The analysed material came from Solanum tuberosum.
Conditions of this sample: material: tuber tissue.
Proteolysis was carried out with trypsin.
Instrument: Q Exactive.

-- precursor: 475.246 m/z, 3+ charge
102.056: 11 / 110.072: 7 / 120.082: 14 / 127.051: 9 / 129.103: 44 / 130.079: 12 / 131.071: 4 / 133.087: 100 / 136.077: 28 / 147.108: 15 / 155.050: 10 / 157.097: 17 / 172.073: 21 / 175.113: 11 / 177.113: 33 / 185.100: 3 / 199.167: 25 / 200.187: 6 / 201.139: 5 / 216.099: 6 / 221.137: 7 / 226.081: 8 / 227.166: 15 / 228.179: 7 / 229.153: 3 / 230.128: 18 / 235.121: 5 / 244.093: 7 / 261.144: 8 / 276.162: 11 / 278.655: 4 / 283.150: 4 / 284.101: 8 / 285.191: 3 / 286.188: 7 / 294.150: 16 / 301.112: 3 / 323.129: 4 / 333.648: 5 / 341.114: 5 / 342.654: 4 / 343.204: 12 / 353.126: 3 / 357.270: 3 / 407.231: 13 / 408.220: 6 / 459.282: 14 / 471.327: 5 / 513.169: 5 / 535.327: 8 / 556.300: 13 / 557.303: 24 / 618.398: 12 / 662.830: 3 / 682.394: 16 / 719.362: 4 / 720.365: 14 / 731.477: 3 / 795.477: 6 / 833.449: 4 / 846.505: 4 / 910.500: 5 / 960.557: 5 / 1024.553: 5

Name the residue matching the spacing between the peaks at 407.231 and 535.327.
Here the gap is 128.096, a match for lysine (K) with its residue mass of 128.095.

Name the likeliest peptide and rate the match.
VGNENDIFKIM(+15.99)K (99%)

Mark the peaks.
y2 at 294.150; y3 at 407.231; y4 at 535.327; y5 at 682.394; y6 at 795.477; y7 at 910.500; y8 at 1024.553; y11++ at 662.830; b2 at 157.097; y4-CH4SO at 471.327; y5-CH4SO at 618.398; y6-CH4SO at 731.477; y7-CH4SO at 846.505; a2 at 129.103; int(GNE) at 301.112; imm E at 102.056; imm F at 120.082